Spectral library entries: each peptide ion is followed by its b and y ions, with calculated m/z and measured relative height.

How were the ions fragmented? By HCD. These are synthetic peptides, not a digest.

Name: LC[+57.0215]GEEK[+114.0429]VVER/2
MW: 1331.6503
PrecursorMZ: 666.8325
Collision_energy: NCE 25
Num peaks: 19
175.119 110 y1
274.122 330 b2
304.162 120 y2
331.143 30 b3
403.230 130 y3
460.186 70 b4
502.298 120 y4
530.275 120 y8^2
589.229 20 b5
610.290 659 y9^2
744.436 150 y5
831.367 40 b6
873.479 210 y6
930.435 110 b7
1002.521 90 y7
1029.503 70 b8
1059.543 999 y8
1158.546 60 b9
1219.574 40 y9

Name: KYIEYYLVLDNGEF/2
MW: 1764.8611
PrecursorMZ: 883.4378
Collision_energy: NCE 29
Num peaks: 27
166.086 280 y1
292.166 50 b2
295.129 70 y2
352.150 70 y3
405.250 150 b3
466.193 110 y4
487.255 40 b7^2
534.292 150 b4
536.789 70 b8^2
581.220 100 y5
593.331 20 b9^2
650.845 10 b10^2
694.304 340 y6
697.356 270 b5
707.866 20 b11^2
736.377 420 b12^2
793.373 110 y7
800.898 30 b13^2
860.419 340 b6
906.457 40 y8
973.503 599 b7
1069.520 30 y9
1072.571 999 b8
1185.655 340 b9
1300.682 140 b10
1414.725 40 b11
1471.747 20 b12

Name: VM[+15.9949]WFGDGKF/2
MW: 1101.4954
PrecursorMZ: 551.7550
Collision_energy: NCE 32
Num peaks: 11
166.086 999 y1
247.111 300 b2
294.181 60 y2
351.203 130 y3
433.190 90 b3
466.230 20 y4
502.221 30 y8^2
523.251 220 y5
670.320 260 y6
856.399 539 y7
1003.434 70 y8

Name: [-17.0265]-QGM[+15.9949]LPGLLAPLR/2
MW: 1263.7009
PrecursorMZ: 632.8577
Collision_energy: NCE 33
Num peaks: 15
175.119 40 y1
316.096 999 b3
385.256 200 y3
418.771 190 y8^2
429.180 70 b4
456.293 220 y4
475.313 10 y9^2
526.233 20 b5
569.377 170 y5
583.254 80 b6
682.461 50 y6
696.339 20 b7
739.482 120 y7
836.535 639 y8
949.619 20 y9

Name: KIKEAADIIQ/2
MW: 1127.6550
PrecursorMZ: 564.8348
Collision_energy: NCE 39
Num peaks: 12
147.076 999 y1
242.186 60 b2
260.160 170 y2
370.281 40 b3
378.716 160 b7^2
435.258 40 b8^2
499.324 40 b4
570.361 40 b5
641.398 70 b6
756.425 310 b7
869.509 340 b8
982.593 50 b9